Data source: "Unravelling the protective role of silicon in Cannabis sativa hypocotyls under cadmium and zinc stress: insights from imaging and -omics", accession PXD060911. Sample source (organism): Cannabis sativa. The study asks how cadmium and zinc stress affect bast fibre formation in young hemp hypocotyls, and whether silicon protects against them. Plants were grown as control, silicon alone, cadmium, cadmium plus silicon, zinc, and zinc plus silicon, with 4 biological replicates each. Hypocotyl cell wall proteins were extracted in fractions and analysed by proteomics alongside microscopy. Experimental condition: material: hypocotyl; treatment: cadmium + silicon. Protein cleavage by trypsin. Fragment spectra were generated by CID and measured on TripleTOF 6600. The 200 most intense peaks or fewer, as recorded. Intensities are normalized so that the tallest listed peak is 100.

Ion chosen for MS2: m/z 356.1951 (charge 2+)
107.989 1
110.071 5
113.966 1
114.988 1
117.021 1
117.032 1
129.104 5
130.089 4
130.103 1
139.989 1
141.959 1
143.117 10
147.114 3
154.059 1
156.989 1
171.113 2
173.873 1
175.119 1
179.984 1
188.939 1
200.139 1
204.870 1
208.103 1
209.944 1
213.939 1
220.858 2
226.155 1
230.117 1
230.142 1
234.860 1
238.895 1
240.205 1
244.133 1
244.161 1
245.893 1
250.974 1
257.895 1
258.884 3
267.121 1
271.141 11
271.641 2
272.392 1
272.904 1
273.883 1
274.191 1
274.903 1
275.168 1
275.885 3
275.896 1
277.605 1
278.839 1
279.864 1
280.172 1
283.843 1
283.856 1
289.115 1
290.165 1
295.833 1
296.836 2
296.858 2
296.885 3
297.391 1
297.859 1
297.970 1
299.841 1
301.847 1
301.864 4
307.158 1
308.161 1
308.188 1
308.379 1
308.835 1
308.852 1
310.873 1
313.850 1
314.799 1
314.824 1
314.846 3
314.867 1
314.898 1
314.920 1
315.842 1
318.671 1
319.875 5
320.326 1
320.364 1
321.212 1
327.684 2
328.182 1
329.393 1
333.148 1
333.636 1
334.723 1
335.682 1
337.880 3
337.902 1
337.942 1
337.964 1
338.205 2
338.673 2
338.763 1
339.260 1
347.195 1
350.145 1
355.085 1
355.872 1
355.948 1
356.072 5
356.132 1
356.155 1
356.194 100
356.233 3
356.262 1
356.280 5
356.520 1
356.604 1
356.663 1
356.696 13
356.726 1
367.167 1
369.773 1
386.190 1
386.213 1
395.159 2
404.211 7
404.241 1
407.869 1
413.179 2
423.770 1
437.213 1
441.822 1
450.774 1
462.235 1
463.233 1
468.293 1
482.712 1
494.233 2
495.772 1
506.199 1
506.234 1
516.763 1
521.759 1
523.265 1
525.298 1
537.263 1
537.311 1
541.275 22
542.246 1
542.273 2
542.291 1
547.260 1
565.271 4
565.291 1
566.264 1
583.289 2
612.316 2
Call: GLHEGAK (fairly confident, 95%)
PTMs: none; Molecular formula: C30H50N10O10; Matched intensity: 54%; Bond coverage: 6 of 6
Peak labels: precursor++ = 356.19 | y5 = 541.28 | y5++ = 271.14 | a2 = 143.12 | y4 = 404.21 | imm(H) = 110.07 | b6 = 565.27 | y1-NH3 = 130.09 | y1 = 147.11 | y5++ isotope = 271.64 | y6++ = 327.68 | y5 isotope = 542.27 | b2 = 171.11 | b5 = 494.23 | b3-H2O = 290.17 | b4 = 437.21 | y3 = 275.17 | a3 = 280.17 | y5-H2O = 523.27 | b6-H2O = 547.26 | y2-H2O = 200.14 | y6-H2O++ = 318.67